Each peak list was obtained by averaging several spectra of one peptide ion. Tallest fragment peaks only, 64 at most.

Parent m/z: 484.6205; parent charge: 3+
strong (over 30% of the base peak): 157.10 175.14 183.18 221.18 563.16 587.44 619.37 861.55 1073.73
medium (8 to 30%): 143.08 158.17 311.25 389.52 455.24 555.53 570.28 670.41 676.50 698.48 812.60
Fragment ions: y(7) 861.55, y(9) 1073.73
Suggested sequence: PAPIVLENLETKK (prob. 60%); else something else (prob. 40%)

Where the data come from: Derived from Zea mays. Tandem mass spectra were obtained by HCD. The fragment scans are low resolution (about ±0.5 m/z).